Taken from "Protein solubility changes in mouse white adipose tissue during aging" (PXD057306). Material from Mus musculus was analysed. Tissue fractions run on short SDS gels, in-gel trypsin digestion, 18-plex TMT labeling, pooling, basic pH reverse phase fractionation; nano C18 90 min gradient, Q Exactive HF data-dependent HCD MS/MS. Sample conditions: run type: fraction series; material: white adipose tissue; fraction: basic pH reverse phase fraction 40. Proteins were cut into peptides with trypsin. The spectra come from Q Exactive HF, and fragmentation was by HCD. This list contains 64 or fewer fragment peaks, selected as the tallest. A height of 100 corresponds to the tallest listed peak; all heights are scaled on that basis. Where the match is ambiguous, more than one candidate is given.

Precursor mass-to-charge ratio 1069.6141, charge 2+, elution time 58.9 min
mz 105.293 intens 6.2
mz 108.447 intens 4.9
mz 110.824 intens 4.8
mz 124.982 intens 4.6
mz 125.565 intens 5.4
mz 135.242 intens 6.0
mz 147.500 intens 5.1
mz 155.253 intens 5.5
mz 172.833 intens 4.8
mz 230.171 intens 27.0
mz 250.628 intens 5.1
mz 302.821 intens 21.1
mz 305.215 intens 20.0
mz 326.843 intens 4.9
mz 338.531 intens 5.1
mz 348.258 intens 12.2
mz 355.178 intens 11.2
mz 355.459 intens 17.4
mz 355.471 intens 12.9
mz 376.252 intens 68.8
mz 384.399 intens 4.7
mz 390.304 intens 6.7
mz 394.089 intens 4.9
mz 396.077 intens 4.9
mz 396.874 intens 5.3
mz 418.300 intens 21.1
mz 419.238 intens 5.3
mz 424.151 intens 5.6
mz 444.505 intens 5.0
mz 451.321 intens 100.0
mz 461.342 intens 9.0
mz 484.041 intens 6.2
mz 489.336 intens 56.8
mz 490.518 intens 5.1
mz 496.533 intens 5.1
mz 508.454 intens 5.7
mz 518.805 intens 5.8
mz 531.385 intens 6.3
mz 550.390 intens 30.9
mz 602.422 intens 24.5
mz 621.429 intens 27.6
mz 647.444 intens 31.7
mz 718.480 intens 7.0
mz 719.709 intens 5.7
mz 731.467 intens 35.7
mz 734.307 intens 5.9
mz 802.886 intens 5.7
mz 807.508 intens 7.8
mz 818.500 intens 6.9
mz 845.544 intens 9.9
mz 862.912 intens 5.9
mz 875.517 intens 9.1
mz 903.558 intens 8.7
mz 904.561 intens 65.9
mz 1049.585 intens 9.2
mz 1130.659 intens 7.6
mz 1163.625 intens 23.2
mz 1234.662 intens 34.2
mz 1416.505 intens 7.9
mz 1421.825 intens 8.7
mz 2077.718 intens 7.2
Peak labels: y1 +K[+304.2071] at 451.321, y2 +V at 550.390, y3 +A at 621.429, y4 +W at 807.508, y5 +P at 904.561, b1 +[+304.2071]-A at 376.252, b2 +I at 489.336, b3 +L at 602.422, b4 +E at 731.467, b5 +S at 818.500, b6 +G at 875.517, b8 +SS at 1049.585, b9 +N at 1163.625, b10 +A at 1234.662, a1 at 348.258, a2 at 461.342, internal APW at 355.178, intact tag at 305.215
Best match: [+304.2071]-AILESGSSNAPWAVK[+304.2071], probability 99%
PTMs: a TMTpro tag on the N-terminus and a TMTpro tag on K15
Share of listed intensity explained: 61%
Backbone bonds with an ion: 13 of 14
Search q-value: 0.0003
Species: Mus musculus
Observed mass: 2137.214 Da
Order not fixed by the main ion series: none